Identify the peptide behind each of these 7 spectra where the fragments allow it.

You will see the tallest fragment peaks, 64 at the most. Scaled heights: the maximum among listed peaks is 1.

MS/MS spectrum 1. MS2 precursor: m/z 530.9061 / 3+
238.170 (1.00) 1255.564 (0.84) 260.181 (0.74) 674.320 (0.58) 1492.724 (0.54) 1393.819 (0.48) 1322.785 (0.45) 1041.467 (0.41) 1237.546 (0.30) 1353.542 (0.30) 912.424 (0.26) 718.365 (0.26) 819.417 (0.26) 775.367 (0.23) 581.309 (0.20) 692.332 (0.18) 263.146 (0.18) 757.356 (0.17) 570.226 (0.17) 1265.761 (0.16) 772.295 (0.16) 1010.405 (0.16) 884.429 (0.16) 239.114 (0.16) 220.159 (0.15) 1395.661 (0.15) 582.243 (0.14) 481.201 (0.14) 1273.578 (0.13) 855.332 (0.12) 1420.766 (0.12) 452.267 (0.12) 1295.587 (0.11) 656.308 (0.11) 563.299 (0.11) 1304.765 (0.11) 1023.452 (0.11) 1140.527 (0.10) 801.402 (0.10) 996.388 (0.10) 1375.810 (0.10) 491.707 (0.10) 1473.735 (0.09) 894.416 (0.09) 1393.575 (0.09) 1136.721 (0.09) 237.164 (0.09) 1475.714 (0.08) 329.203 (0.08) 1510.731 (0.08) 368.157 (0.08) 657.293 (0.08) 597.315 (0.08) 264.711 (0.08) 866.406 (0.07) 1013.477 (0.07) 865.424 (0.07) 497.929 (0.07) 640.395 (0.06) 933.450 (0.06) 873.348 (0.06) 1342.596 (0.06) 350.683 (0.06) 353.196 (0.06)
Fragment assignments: 238.170 (y2); 353.196 (y3); 452.267 (y4); 581.309 (y5); 718.365 (y6); 819.417 (y7); 260.181 (b2); 772.295 (b6); 873.348 (b7); 1010.405 (b8); 570.226 (b9 2+); 1353.542 (b11); 220.159 (y2-H2O); 563.299 (y5-H2O); 350.683 (y6-H2O 2+); 801.402 (y7-H2O); 329.203 (b3-H3PO4); 674.320 (b6-H3PO4); 775.367 (b7-H3PO4); 855.332 (b7-H2O); 912.424 (b8-H3PO4); 1041.467 (b9-H3PO4); 1140.527 (b10-H3PO4); 1255.564 (b11-H3PO4); 1342.596 (b12-H3PO4); 239.114 (int TH); 368.157 (int THE); 481.201 (int HEVD)
Leading candidate: R[+6.0201]PS[+79.9663]TEDTHEVDSK[+4.0251] 70%; alternatively R[+6.0201]PST[+79.9663]EDTHEVDSK[+4.0251] 30%
Positional isomers that this scan does not fully resolve.
Precursor neutral mass: 1589.696 Da

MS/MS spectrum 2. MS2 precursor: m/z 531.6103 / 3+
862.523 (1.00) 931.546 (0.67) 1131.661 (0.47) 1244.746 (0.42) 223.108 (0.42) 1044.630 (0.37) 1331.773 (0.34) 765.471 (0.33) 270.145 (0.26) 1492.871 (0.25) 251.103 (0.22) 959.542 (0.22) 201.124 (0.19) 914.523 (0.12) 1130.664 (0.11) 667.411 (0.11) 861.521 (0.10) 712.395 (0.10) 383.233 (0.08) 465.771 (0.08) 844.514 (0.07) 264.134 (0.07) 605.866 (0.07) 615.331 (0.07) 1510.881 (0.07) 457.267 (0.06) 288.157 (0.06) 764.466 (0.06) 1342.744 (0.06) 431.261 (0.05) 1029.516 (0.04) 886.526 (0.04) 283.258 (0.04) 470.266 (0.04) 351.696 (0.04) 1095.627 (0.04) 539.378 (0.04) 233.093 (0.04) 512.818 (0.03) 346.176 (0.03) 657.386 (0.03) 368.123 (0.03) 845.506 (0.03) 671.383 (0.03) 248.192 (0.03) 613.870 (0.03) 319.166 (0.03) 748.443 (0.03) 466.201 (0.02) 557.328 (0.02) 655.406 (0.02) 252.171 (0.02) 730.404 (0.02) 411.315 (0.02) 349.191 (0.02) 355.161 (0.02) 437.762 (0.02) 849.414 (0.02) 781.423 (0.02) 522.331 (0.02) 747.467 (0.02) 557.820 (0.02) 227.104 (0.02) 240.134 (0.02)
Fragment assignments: 283.258 (y2); 411.315 (y3); 539.378 (y4); 765.471 (y6); 383.233 (y6 2+); 862.523 (y7); 1029.516 (y8); 615.331 (y10 2+); 1342.744 (y11); 251.103 (b2); 747.467 (y6-H2O); 748.443 (y6-NH3); 844.514 (y7-H2O); 845.506 (y7-NH3); 931.546 (y8-H3PO4); 1044.630 (y9-H3PO4); 1131.661 (y10-H3PO4); 1244.746 (y11-H3PO4); 1331.773 (y12-H3PO4); 233.093 (b2-H2O); 346.176 (b3-H2O); 223.108 (a2); 201.124 (int SI); 227.104 (int PE); 270.145 (int SIS-H2O); 288.157 (int SIS); 355.161 (int PEQ); 368.123 (int SLS[+79.9663]); 712.395 (int PPEQQK[+4.0251])
Leading candidate: YSISLS[+79.9663]PPEQQK[+4.0251]K[+4.0251] 99%
Modifications: phosphorylation on S6, a SILAC label on K12 and a SILAC label on K13
Bond coverage: 8 of 12
Precursor neutral mass: 1591.809 Da

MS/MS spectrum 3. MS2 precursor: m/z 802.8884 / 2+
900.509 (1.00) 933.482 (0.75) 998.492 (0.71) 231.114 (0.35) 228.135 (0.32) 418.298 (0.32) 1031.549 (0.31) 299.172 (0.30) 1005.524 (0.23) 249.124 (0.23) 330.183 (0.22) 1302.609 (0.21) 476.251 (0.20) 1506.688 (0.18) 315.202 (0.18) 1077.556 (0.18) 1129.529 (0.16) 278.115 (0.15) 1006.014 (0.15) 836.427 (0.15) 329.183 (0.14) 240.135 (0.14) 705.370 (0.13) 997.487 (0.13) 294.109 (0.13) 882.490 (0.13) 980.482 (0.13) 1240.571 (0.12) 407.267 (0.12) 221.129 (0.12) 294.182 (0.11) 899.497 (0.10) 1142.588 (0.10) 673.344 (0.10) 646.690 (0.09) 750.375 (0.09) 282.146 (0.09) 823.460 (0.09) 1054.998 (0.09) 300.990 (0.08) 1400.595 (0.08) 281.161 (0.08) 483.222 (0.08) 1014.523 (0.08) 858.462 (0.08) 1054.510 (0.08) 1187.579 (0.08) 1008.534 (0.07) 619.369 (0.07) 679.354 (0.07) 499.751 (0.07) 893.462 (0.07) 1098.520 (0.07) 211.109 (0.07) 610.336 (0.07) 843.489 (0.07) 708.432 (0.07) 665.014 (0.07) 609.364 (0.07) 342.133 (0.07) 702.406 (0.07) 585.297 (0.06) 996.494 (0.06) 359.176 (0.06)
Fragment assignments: 418.298 (y4); 585.297 (y5); 998.492 (y9); 499.751 (y9 2+); 1129.529 (y10); 249.124 (b2); 476.251 (b4); 702.406 (y7-H3PO4); 900.509 (y9-H3PO4); 980.482 (y9-H2O); 1031.549 (y10-H3PO4); 1240.571 (y11-NH3); 231.114 (b2-H2O); 330.183 (b3-H2O); 221.129 (a2); 329.183 (int TVQ); 359.176 (int VQM)
Leading candidate: FTVQMPTSQS[+79.9663]PAVK[+4.0251] 90%
Modifications: phosphorylation on S10 and a SILAC label on K14
Bond coverage: 5 of 13
Precursor neutral mass: 1603.762 Da

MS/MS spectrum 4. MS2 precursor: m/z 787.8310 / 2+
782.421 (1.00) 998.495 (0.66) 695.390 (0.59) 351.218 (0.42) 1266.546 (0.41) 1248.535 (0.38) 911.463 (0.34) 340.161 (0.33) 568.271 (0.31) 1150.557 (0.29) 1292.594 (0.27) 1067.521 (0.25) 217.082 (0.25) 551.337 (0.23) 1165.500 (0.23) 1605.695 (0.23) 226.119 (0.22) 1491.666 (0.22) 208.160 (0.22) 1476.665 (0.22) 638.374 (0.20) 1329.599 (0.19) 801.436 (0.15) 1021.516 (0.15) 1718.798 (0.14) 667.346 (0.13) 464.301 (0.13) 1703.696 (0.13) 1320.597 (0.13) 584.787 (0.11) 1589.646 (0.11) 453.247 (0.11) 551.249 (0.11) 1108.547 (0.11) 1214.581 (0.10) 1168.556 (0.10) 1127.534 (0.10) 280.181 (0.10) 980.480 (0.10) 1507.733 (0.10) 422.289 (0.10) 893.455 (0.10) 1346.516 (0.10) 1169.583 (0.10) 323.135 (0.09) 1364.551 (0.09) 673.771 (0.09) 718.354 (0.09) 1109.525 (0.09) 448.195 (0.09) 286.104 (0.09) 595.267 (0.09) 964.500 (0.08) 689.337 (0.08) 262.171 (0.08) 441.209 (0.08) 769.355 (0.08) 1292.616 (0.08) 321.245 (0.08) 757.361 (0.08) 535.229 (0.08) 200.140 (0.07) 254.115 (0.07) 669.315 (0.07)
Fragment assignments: 208.160 (y2); 321.245 (y3); 422.289 (y4); 551.337 (y5); 801.436 (y7); 964.500 (y8); 1021.516 (y9); 1108.547 (y10); 1292.594 (y12-H2O); 254.115 (b3-H3PO4)
Leading candidate: S[+79.9663]PSDSGYSYETIGK[+4.0251] 70%; alternatively SPS[+79.9663]DSGYSYETIGK[+4.0251] 20%
Positional isomers that this scan does not fully resolve.
Precursor neutral mass: 1573.647 Da

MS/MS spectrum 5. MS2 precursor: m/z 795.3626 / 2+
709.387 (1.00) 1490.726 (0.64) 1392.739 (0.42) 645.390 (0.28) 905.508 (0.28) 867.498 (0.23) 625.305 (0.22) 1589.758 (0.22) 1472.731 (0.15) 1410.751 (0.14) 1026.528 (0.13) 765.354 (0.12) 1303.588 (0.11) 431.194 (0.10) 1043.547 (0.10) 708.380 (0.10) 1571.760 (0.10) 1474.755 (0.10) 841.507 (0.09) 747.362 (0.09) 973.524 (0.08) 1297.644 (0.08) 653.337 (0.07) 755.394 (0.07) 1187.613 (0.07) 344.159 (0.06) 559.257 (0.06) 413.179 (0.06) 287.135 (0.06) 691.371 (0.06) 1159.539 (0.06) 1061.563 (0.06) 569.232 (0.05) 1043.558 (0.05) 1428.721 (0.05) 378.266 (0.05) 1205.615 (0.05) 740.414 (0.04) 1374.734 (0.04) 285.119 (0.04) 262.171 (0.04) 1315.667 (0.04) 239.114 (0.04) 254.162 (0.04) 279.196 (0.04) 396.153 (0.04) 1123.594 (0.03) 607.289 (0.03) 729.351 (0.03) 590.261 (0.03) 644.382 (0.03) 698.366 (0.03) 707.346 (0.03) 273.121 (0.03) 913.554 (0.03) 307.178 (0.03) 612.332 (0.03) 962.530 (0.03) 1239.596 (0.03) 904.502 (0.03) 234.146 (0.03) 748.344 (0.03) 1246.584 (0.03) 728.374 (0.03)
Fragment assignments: 279.196 (y2); 378.266 (y3); 612.332 (y5); 709.387 (y6); 905.508 (y8); 1159.539 (y10); 1246.584 (y11); 1303.588 (y12); 287.135 (b3); 344.159 (b4); 431.194 (b5); 262.171 (y2-NH3); 645.390 (y6-CH4SO); 691.371 (y6-H2O); 841.507 (y8-CH4SO); 1061.563 (y10-H3PO4); 1205.615 (y12-H3PO4); 1239.596 (y12-CH4SO); 413.179 (b5-H2O); 273.121 (int QGS); 559.257 (int PSM[+15.9949]VQ)
Leading candidate: SAQGSSS[+79.9663]PVPSM[+15.9949]VQK[+4.0251] 80%; alternatively SAQGSS[+79.9663]SPVPSM[+15.9949]VQK[+4.0251] 15%
Positional isomers that this scan does not fully resolve.
Precursor neutral mass: 1588.711 Da

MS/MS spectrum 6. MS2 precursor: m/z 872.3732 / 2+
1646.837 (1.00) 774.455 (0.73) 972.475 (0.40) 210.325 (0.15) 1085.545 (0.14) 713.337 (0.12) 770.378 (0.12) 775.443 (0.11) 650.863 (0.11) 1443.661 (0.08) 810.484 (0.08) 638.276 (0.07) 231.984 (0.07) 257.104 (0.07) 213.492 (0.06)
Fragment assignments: 770.378 (y8); 972.475 (y10); 1085.545 (y11); 1443.661 (y15-H3PO4)
Leading candidate: TTSS[+79.9663]SDLTTSSSSSGPR[+6.0201] 30%; alternatively TTS[+79.9663]SSDLTTSSSSSGPR[+6.0201] 30%; alternatively TTSSS[+79.9663]DLTTSSSSSGPR[+6.0201] 15%; alternatively T[+79.9663]TSSSDLTTSSSSSGPR[+6.0201] 5%
Positional isomers that this scan does not fully resolve.
Precursor neutral mass: 1742.732 Da

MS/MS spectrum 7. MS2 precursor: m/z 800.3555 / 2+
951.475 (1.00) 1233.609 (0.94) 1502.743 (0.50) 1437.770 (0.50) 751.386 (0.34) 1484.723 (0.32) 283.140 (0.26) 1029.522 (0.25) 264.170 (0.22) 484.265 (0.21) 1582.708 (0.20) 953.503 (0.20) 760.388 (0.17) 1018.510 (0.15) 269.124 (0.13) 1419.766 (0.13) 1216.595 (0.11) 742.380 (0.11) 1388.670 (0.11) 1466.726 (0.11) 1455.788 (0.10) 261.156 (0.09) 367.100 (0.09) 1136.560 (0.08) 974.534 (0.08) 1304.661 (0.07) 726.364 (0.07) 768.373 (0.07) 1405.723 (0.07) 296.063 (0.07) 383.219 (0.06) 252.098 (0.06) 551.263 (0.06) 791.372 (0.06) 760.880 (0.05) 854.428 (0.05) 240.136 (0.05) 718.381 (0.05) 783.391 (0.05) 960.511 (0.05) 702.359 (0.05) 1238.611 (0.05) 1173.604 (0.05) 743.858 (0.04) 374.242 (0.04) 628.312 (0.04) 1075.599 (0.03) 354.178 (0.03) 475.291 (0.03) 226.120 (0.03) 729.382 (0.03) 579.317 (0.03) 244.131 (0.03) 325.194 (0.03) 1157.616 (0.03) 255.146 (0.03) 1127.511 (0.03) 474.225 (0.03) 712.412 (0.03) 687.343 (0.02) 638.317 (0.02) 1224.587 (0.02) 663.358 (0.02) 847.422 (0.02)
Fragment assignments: 325.194 (y3); 726.364 (y6); 854.428 (y8); 951.475 (y9); 1136.560 (y11); 1233.609 (y12); 1304.661 (y13); 296.063 (b2); 367.100 (b3); 1216.595 (y12-NH3); 269.124 (b3-H3PO4); 551.263 (b6-H3PO4); 226.120 (int APG); 283.140 (int PGQ); 354.178 (int QAPG)
Leading candidate: S[+79.9663]QAPGQPGASQWGSR[+6.0201] 99%
Modifications: phosphorylation on S1 and a heavy SILAC label on R15
Bond coverage: 7 of 14
Precursor neutral mass: 1598.696 Da

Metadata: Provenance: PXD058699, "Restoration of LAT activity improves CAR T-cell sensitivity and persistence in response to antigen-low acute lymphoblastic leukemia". The sample was sourced from Homo sapiens. Proteins were digested with trypsin. The instrument used was Q Exactive HF-X. Processing: isotope clusters collapsed and converted to charge 1; other peaks left as measured.